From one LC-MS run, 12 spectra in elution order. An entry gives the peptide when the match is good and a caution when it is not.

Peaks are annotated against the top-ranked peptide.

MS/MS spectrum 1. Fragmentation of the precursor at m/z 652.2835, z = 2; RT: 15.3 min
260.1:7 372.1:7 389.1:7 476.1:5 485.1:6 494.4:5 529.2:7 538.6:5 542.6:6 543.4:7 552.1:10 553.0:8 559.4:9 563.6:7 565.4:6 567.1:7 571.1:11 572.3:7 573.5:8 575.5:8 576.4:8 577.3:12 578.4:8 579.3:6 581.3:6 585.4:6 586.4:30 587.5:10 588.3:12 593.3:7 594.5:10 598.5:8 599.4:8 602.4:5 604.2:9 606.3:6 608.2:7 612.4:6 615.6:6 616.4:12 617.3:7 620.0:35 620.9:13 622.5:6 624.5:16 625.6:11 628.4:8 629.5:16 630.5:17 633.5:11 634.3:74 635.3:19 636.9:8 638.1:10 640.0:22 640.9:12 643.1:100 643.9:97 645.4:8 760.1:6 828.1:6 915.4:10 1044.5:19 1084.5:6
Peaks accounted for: 571.1 = y5, 915.4 = y8 +SQE, 1044.5 = y9 +E, 260.1 = b2 +MQ, 389.1 = b3 +E, 476.1 = b4 +S, 604.2 = b5 +Q, 1084.5 = b9, 372.1 = b3-NH3, 586.4 = b10(2+) or b5-H2O, 643.1 = prec-H2O(2+)
ID: MQESQETHISN [98%]
Theoretical neutral mass: 1302.5510 Da | Neutral mass: 1302.552 Da | Peptide ends: one end was not made by the enzyme | Order not fixed by the main ion series: M1-Q2, T7-I9, S10-N11

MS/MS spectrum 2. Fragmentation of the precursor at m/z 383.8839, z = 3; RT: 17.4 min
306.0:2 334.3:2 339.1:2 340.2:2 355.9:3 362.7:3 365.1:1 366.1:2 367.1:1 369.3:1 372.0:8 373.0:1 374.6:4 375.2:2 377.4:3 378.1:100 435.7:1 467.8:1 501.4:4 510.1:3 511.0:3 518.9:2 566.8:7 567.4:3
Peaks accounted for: 355.9 = y6(2+), 378.1 = prec-H2O(3+)
ID: QSSHLSKHLL [70%] / another sequence or form [30%]
Neutral mass: 1148.630 Da

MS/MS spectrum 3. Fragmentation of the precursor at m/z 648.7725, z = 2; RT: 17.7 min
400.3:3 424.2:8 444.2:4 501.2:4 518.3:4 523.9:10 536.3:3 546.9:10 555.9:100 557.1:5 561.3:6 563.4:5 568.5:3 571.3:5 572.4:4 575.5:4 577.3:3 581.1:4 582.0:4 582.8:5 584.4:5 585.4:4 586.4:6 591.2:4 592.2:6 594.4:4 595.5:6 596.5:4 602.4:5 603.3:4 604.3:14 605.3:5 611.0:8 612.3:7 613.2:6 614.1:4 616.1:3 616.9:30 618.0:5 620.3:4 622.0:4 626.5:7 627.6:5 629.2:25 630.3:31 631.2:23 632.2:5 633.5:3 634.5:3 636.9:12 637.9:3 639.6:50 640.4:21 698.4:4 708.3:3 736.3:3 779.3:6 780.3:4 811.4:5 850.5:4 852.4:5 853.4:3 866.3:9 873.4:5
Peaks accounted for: 424.2 = y5, 779.3 = y8 +AM[+15.9949]H, 866.3 = y9 +S, 555.9 = y11(2+) +PF, 518.3 = b5, 736.3 = b7 +AM[+15.9949], 873.4 = b8 +H, 546.9 = y11-H2O(2+), 604.3 = y12-H2O(2+), 571.3 = b6-H2O, 639.6 = prec-H2O(2+)
ID: ADPFSAM[+15.9949]HPGHGG [99%]
Theoretical neutral mass: 1295.5353 Da | Neutral mass: 1295.530 Da | Peptide ends: one end was not made by the enzyme | Order not fixed by the main ion series: A1-D2, P3-F4, A6-M7, P9-G13

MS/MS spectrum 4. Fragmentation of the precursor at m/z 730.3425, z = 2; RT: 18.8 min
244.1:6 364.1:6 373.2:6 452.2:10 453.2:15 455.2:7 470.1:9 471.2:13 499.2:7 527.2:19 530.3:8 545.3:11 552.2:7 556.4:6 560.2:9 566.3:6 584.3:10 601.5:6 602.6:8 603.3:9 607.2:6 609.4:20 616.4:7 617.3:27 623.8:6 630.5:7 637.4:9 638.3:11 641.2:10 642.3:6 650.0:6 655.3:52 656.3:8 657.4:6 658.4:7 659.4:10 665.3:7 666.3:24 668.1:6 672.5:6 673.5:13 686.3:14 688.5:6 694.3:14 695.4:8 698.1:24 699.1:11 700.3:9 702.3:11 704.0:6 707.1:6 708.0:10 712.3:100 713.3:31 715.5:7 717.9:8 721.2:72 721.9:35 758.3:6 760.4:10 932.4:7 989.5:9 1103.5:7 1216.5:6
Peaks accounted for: 545.3 = y5, 616.4 = y6 +A, 673.5 = y7 +G, 760.4 = y8 +S, 932.4 = y10 +GD, 989.5 = y11 +G, 1103.5 = y13 +GG, 552.2 = y13(2+), 609.4 = y14(2+) +N, 471.2 = b5, 527.2 = y5-H2O, 453.2 = b5-H2O, 721.2 = prec-H2O(2+)
ID: LENGGGGDSGAGALER [99%]
Theoretical neutral mass: 1458.6699 Da | Neutral mass: 1458.670 Da | Peptide ends: one end was not made by the enzyme | Order not fixed by the main ion series: L1-E2, G7-D8, G12-R16

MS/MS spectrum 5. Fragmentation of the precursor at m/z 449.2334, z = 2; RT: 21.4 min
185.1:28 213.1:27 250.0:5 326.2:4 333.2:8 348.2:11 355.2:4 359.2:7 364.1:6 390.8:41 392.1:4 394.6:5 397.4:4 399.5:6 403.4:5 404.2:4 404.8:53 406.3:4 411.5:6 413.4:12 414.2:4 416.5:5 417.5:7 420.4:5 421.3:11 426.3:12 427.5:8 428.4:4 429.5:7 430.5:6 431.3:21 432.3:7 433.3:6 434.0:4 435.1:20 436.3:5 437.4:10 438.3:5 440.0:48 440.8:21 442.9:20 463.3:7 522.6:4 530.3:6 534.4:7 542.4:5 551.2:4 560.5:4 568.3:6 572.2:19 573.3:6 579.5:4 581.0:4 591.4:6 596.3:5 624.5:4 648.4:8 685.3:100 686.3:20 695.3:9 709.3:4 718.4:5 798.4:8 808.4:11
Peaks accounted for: 250.0 = y2 +C[+57.0215]A, 364.1 = y4 +GG, 435.1 = y5 +A, 572.2 = y6 +H, 685.3 = y7 +I, 798.4 = y8 +L, 213.1 = b2 +VL, 326.2 = b3 +I, 463.3 = b4 +H, 534.4 = b5 +A, 591.4 = b6 +G, 648.4 = b7 +G, 808.4 = b8 +C[+57.0215], 404.8 = b8(2+), 185.1 = a2, 440.0 = prec-H2O(2+), 686.3 = y7 M+1
ID: VLIHAGGC[+57.0215]A [99%]
Theoretical neutral mass: 896.4538 Da | Neutral mass: 896.452 Da | Peptide ends: one end was not made by the enzyme | Order not fixed by the main ion series: none

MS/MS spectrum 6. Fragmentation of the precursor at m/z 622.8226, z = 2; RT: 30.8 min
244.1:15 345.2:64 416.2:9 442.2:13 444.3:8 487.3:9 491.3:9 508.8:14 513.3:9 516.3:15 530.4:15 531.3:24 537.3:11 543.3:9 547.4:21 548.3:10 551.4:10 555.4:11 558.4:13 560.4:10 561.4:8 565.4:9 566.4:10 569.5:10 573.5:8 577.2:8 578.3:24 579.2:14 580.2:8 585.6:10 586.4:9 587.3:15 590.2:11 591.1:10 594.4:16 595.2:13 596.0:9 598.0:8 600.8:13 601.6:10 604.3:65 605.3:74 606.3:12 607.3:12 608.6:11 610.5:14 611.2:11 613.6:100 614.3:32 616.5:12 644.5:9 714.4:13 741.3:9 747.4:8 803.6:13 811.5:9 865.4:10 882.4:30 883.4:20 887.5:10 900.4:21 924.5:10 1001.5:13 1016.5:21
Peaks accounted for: 244.1 = y2 +PK, 345.2 = y3 +T, 444.3 = y4 +V, 531.3 = y5 +S, 644.5 = y6 +L, 887.5 = y8 +EN, 1016.5 = y9 +E, 508.8 = y9(2+), 565.4 = y10(2+) +I, 487.3 = b4, 714.4 = b6 +NL, 900.4 = b8 +SV, 1001.5 = b9 +T, 513.3 = y5-H2O, 882.4 = b8-H2O, 613.6 = prec-H2O(2+)
ID: DIEENLSVTPK [99%]
Theoretical neutral mass: 1243.6296 Da | Neutral mass: 1243.631 Da | Peptide ends: one end was not made by the enzyme | Order not fixed by the main ion series: P10-K11

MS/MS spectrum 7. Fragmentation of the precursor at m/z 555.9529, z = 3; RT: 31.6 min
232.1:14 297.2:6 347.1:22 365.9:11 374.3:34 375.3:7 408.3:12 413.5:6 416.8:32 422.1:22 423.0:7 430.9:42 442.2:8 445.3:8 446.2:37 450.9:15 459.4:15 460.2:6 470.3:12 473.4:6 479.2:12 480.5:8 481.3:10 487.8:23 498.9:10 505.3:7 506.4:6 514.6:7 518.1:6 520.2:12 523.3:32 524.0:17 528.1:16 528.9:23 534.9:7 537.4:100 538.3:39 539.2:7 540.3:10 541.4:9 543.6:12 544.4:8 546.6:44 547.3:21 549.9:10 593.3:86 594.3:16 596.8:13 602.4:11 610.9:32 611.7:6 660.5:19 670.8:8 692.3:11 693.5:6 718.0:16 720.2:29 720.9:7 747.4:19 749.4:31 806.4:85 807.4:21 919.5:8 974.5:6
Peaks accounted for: 593.3 = y4, 297.2 = y4(2+), 692.3 = y5 +V, 806.4 = y6 +N, 919.5 = y7 +L, 720.2 = y11(2+), 480.5 = y11(3+), 747.4 = b6, 374.3 = b6(2+), 430.9 = b7(2+) +L, 974.5 = b8 +N, 487.8 = b8(2+), 537.4 = b9(2+) +V, 445.3 = y3-NH3, 594.3 = y4 M+1, 693.5 = y5 M+1, 807.4 = y6 M+1
ID: QVMRMTLNVMTWR [99%]
Theoretical neutral mass: 1664.8313 Da | Neutral mass: 1664.837 Da | Peptide ends: one end was not made by the enzyme | Order not fixed by the main ion series: Q1-V2, M3-T6, M10-R13

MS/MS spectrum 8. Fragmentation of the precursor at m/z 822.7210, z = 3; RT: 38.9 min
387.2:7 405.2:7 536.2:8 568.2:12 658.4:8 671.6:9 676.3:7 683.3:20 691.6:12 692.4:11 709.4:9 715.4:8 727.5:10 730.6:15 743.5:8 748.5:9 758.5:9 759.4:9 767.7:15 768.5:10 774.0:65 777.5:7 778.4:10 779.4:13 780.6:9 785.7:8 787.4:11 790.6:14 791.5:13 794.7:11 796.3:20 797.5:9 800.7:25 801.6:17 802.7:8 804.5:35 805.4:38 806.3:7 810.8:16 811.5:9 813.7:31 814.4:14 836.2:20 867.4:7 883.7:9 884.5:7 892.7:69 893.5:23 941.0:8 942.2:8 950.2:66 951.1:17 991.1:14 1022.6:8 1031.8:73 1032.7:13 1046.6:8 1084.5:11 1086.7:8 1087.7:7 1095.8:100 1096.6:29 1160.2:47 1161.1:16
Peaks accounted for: 405.2 = y3 +QEE, 568.2 = y4 +Y, 683.3 = y5 +D, 796.3 = y6 +L, 867.4 = y7 +A, 748.5 = y13(2+), 727.5 = b6, 1084.5 = b9 +PFL, 671.6 = b11(2+) +KE, 743.5 = b13(2+) +SG, 800.7 = b14(2+) +N, 836.2 = b15(2+) +A, 892.7 = b16(2+) +L, 950.2 = b17(2+) +D, 1031.8 = b18(2+) +Y, 1095.8 = b19(2+) +Q, 1160.2 = b20(2+) +E, 774.0 = b20(3+), 387.2 = y3-H2O, 709.4 = b6-H2O, 941.0 = b17-H2O(2+), 1022.6 = b18-H2O(2+), 1086.7 = b19-H2O(2+), 797.5 = y6 M+1
ID: LHIDM[+15.9949]TPFLKESGNALDYQEE [99%]
Theoretical neutral mass: 2465.1421 Da | Neutral mass: 2465.141 Da | Peptide ends: one end was not made by the enzyme | Order not fixed by the main ion series: L1-T6, P7-F8, K10-E11, S12-G13

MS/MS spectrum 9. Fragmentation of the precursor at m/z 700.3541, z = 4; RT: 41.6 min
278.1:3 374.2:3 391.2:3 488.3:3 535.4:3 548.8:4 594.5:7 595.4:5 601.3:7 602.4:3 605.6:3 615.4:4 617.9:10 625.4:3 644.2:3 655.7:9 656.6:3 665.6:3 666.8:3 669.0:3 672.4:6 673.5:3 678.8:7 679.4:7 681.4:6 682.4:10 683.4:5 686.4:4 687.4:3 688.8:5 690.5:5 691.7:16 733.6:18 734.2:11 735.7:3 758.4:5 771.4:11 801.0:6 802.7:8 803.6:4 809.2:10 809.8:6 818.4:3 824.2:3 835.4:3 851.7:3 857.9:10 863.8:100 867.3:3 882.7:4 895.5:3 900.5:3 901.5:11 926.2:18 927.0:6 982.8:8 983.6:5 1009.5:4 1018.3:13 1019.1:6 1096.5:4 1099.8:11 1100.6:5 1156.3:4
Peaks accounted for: 758.4 = y6, 1009.5 = y9 +GGH, 1096.5 = y10 +S, 690.5 = y13(2+) +GIL, 734.2 = y14(2+) +S, 882.7 = y16(2+) +C[+57.0215]H, 926.2 = y17(2+) +S, 617.9 = y17(3+), 655.7 = y18(3+) +I, 1018.3 = y19(2+) +A, 1099.8 = y20(2+) +Y, 733.6 = y20(3+), 1156.3 = y21(2+) +L, 771.4 = y21(3+), 809.2 = y22(3+) +N, 863.8 = y23(3+) +Y, 901.5 = y24(3+) +I, 374.2 = b3 +PIY, 488.3 = b4 +N, 601.3 = b5 +L, 835.4 = b7 +YA, 818.4 = b7-NH3, 602.4 = b5 M+1
ID: PIYNLYAISC[+57.0215]HSGILSGGHYITYAK [99%]
Theoretical neutral mass: 2797.3898 Da | Neutral mass: 2797.387 Da | Order not fixed by the main ion series: C10-H11, G13-L15, G17-H19, Y20-K25

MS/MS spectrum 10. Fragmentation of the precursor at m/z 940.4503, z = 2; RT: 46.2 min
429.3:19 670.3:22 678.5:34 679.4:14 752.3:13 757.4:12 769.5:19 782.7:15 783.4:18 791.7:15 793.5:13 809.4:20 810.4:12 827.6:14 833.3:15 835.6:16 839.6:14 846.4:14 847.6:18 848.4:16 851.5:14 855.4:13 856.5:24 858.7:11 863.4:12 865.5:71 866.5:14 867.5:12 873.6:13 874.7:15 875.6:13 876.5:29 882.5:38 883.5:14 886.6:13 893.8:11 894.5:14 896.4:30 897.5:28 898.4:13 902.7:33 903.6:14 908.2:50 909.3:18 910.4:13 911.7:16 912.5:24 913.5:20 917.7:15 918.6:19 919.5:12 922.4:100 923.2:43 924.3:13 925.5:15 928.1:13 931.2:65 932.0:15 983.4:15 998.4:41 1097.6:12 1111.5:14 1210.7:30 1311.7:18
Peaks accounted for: 670.3 = y7, 783.4 = y8 +L, 897.5 = y9 +N, 998.4 = y10 +T, 1111.5 = y11 +I, 769.5 = b7, 882.5 = b8 +I, 1097.6 = b10 +TN, 1210.7 = b11 +L, 1311.7 = b12 +T, 752.3 = b7-NH3, 865.5 = b8-NH3, 931.2 = prec-H2O(2+), 866.5 = b8-NH3 M+1, 883.5 = b8 M+1, 898.4 = y9 M+1
ID: LQLDGNQITNLTDSSFGG [90%]
Theoretical neutral mass: 1878.8959 Da | Neutral mass: 1878.886 Da | Peptide ends: one end was not made by the enzyme | Order not fixed by the main ion series: L1-Q7, D13-G18

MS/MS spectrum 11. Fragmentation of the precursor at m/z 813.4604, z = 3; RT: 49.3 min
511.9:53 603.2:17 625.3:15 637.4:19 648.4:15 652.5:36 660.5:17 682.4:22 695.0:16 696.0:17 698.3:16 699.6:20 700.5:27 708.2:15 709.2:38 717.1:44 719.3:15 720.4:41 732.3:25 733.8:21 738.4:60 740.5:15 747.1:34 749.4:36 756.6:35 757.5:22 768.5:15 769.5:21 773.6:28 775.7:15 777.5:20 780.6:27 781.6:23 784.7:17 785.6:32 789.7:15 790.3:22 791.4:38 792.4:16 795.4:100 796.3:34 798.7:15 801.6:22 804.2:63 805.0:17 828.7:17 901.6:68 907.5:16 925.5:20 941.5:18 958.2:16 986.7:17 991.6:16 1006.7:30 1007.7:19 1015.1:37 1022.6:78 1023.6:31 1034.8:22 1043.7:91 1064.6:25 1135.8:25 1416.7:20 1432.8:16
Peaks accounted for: 828.7 = y7, 1022.6 = y9 +PP, 511.9 = y9(2+), 1135.8 = y10 +L, 708.2 = y13(2+) +AHA, 941.5 = y18(2+), 652.5 = b13(2+), 1416.7 = b14 +L, 709.2 = b14(2+), 1006.7 = b10-H2O, 907.5 = b9-H2O or y8-H2O, 925.5 = y8 or b9, 1007.7 = b10-H2O M+1, 1023.6 = y9 M+1
ID: PSQIMGLVVVAHALPPPTINEVR [90%]
Theoretical neutral mass: 2437.3515 Da | Neutral mass: 2437.359 Da | Peptide ends: one end was not made by the enzyme | Order not fixed by the main ion series: P1-M5, G6-V10, A11-A13, P17-R23

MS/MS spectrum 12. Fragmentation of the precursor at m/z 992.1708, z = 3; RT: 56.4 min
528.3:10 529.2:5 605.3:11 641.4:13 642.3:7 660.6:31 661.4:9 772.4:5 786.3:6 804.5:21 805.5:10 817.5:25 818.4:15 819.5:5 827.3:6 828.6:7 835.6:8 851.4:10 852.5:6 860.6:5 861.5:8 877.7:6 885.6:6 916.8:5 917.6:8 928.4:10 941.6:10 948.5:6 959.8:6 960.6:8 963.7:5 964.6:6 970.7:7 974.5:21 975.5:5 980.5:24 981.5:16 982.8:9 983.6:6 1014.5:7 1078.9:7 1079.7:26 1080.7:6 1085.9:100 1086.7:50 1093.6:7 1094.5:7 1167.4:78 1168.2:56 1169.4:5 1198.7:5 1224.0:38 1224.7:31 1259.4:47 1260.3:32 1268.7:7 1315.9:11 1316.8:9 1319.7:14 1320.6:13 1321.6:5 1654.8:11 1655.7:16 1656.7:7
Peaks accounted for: 605.3 = y5, 817.5 = y7 +PD, 980.5 = y8 +Y, 1093.6 = y9 +I, 1319.7 = y11 +PE, 660.6 = y11(2+), 1085.9 = y18(2+), 1167.4 = y19(2+) +Y, 1224.0 = y20(2+) +L, 1259.4 = y21(2+) +A, 1315.9 = y22(2+) +I, 528.3 = b5, 641.4 = b6 +L, 804.5 = b7 +Y, 1654.8 = b14, 786.3 = b7-H2O, 1224.7 = b21-H2O(2+), 642.3 = b6 M+1, 805.5 = b7 M+1, 818.4 = y7 M+1, 981.5 = y8 M+1, 1320.6 = y11 M+1
ID: DDIIALYPQLM[+15.9949]HLDPEIYPDPLTFK at M+1 [65%] / DDIIALYPQ[+0.9840]LM[+15.9949]HLDPEIYPDPLTFK [25%] / another sequence or form [10%]
The 1 Da shift has two readings: isotope or deamidation.
Neutral mass: 2973.491 Da (M+1 peak)

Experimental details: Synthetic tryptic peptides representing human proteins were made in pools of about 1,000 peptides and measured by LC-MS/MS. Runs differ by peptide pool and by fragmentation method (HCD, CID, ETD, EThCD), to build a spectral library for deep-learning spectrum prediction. Sample conditions: run type: standard; material: synthetic tryptic peptide pool. Instrument: Orbitrap Fusion ETD (fragmentation by CID). Fragment m/z values are accurate only to about 0.5. Sample: chemically synthesised peptides.